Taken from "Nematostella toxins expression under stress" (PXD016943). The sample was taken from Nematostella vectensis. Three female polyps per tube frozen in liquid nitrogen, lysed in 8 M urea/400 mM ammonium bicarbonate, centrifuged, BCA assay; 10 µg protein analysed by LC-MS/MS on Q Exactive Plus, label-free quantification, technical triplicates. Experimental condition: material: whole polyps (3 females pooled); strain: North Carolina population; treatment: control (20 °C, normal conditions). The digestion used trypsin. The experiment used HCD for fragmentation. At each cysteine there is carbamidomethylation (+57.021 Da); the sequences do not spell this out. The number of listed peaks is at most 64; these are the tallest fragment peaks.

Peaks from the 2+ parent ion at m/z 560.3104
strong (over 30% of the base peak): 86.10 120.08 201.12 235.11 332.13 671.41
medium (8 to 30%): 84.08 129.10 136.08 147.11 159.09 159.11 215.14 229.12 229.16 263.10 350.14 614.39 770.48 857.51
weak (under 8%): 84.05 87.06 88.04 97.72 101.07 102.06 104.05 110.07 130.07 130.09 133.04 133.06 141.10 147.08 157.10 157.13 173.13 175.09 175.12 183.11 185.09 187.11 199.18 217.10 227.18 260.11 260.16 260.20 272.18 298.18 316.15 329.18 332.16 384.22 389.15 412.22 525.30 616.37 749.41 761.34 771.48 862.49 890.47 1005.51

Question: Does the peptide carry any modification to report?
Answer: No, none to report.

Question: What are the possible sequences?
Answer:
* DFSVGPSGLIK (0.99)

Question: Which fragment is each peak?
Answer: 147.11 [y1], 260.20 [y2], 614.39 [y6], 671.41 [y7], 770.48 [y8], 857.51 [y9], 263.10 [b2], 350.14 [b3], 129.10 [y1-H2O], 130.09 [y1-NH3], 332.13 [b3-H2O], 88.04 [a1], 235.11 [a2], 157.10 [internal-VG], 159.11 [internal-SV-CO], 185.09 [internal-PS], 187.11 [internal-SV], 199.18 [internal-LI-CO], 227.18 [internal-LI], 84.08 [imm K-NH3], 86.10 [imm L/I], 120.08 [imm F]